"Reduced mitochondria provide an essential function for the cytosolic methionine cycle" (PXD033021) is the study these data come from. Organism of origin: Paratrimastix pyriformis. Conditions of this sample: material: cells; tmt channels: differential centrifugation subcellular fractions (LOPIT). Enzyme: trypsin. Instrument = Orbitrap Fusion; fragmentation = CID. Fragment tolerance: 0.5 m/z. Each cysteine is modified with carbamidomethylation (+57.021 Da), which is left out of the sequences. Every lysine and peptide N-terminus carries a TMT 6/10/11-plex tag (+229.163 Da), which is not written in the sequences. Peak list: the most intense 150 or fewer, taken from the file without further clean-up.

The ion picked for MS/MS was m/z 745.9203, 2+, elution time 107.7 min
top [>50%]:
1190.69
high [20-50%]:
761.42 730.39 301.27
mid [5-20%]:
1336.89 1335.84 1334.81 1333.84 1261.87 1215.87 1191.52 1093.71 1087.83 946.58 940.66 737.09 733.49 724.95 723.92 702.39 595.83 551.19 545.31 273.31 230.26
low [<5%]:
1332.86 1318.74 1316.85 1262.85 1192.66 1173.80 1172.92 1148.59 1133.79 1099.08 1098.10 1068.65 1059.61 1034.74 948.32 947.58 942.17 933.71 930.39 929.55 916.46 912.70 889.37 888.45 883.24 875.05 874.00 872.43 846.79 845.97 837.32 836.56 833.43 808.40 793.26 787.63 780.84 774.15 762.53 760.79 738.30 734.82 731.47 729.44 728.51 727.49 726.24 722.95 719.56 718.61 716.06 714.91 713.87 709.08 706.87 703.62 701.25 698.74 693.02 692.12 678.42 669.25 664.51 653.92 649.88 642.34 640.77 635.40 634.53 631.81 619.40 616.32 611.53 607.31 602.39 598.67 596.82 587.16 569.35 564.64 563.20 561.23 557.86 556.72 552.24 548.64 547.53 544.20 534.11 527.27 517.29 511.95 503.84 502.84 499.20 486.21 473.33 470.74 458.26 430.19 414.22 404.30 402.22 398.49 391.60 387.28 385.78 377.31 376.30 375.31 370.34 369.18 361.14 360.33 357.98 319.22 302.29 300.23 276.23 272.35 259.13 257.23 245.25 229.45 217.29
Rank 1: APFGQPLFQTR, 99%
Chemical formula: C67[13C]4H108N17[15N]O17
Calculated mass: 1489.8244 Da
Share of listed intensity explained: 61%
Neutral mass: 1489.826 Da
Explained peaks: [(273.31, "a1"), (301.27, "b1"), (517.29, "a3"), (545.31, "b3"), (551.19, "y4"), (552.24, "y4 13C"), (595.83, "y10²⁺"), (602.39, "b4"), (702.39, "a5"), (730.39, "b5"), (731.47, "b5 13C"), (737.09, "prec-H2O²⁺"), (761.42, "y6"), (762.53, "y6 13C"), (889.37, "y7"), (912.70, "a7"), (940.66, "b7"), (946.58, "y8"), (947.58, "y8 13C"), (1087.83, "b8"), (1093.71, "y9"), (1173.80, "y10-NH3"), (1190.69, "y10"), (1191.52, "y10 13C"), (1215.87, "b9"), (1316.85, "b10")]